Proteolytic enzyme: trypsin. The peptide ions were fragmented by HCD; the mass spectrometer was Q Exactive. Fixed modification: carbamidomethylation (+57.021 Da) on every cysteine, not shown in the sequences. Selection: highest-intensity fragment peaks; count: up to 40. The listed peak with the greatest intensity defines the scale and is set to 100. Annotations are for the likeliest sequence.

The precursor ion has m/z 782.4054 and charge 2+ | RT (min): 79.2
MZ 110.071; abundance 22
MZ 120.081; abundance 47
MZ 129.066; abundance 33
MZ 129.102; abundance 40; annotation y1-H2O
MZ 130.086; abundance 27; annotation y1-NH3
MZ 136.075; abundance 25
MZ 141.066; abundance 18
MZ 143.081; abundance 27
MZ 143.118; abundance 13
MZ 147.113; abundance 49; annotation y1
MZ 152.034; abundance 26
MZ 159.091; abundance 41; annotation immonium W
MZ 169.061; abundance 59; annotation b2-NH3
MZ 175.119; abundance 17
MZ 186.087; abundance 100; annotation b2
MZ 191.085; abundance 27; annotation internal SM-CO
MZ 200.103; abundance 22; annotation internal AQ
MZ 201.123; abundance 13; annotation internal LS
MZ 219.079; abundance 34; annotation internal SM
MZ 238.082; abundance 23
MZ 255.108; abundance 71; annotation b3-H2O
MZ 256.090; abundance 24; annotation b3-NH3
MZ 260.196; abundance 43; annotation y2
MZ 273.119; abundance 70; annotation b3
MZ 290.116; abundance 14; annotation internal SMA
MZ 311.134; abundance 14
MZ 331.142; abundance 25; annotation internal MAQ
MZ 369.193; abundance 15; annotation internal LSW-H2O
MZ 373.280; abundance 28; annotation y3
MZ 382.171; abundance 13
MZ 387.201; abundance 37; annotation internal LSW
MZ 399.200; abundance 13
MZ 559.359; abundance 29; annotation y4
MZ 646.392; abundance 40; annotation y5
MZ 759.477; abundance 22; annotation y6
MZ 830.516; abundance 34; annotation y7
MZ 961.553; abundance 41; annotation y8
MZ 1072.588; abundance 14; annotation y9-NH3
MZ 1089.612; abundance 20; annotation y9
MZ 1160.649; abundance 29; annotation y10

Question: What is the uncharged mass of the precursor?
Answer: 1562.796 Da, which is the difference m/z − 1.00728 multiplied by 2.

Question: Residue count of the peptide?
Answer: 14 residues in total.

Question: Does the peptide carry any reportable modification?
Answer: None to report.

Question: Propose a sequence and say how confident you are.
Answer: GQSMAQMALSWLLK - 0.99